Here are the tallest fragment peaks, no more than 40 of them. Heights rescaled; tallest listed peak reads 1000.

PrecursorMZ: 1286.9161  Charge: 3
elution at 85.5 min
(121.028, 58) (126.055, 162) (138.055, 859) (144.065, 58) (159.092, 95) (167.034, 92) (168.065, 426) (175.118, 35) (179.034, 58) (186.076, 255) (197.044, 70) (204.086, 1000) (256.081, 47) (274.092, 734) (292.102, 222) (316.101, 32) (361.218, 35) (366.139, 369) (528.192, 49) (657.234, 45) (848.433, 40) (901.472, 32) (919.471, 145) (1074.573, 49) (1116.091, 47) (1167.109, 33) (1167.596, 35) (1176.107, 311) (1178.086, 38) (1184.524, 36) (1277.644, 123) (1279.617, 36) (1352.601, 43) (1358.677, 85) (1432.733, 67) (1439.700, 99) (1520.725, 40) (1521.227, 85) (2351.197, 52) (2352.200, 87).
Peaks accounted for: none
Proposed sequence: unidentified
Measured neutral mass: 3857.726 Da

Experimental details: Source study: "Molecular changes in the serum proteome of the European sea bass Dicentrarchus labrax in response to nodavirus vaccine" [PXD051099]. Sample organism: Dicentrarchus labrax. Sample conditions: material: blood serum. enzyme=trypsin. What were the spectra measured on? Orbitrap Exploris 480.